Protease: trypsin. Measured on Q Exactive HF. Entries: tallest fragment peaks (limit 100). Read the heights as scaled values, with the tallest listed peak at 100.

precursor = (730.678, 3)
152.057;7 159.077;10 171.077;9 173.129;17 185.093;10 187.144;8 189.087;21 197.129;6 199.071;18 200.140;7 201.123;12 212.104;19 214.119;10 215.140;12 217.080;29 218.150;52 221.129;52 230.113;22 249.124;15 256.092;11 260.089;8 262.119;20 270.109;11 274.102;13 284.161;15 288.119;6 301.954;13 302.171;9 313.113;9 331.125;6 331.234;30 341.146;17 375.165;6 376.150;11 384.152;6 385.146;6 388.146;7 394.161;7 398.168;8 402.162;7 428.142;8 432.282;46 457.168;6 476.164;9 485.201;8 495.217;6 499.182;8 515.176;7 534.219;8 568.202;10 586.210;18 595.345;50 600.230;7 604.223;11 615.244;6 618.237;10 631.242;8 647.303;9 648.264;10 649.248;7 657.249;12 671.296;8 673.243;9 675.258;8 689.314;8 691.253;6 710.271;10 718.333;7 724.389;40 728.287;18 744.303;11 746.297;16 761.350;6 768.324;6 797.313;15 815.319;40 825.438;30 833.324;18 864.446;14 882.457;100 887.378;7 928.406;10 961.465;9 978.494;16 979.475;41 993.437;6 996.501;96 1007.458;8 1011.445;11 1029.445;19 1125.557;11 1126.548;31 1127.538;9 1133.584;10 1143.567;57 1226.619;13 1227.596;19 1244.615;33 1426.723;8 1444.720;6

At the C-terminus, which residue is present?
Lysine, written K.

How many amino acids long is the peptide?
Peptide length = 22 residues.

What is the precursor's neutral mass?
Multiplying (m/z − 1.00728) by 3 gives a neutral mass of 2189.012 Da.

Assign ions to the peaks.
159.077 AS internal, 187.144 LT-CO internal, 189.087 SE-CO internal, 197.129 LT-H2O internal, 199.071 SE-H2O internal, 200.140 y2-H2O, 201.123 y2-NH3, 212.104 b3-H2O, 215.140 LT internal, 217.080 SE internal, 218.150 y2, 221.129 TF-CO internal, 230.113 b3, 249.124 TF internal, 256.092 SEG-H2O internal, 260.089 GSD internal, 262.119 FN internal, 270.109 ASE-H2O internal, 274.102 SEG internal, 284.161 SLT-H2O internal, 288.119 ASE internal, 302.171 SLT internal, 331.125 SDGA internal, 331.234 y3, 341.146 b4-H2O, 376.150 TEY-H2O internal, 394.161 TEY internal, 398.168 b5-H2O, 402.162 NGTE internal, 432.282 y4, 485.201 b6-H2O, 595.345 y5, 600.230 b7-H2O, 618.237 b7, 657.249 b8-H2O, 675.258 b8, 724.389 y6, 728.287 b9-H2O, 746.297 b9, 815.319 b10-H2O, 825.438 y7, 833.324 b10, 864.446 y8-H2O, 882.457 y8, 928.406 b11-H2O, 978.494 y9-H2O, 979.475 y9-NH3, 996.501 y9, 1029.445 b12-H2O, 1125.557 y10-H2O, 1126.548 y10-NH3, 1143.567 y10, 1227.596 y11-NH3, 1244.615 y11, 1426.723 y13-H2O, 1444.720 y13

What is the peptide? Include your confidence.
{"AASEGSDGASLTFNGTEYTIAK": "99%"}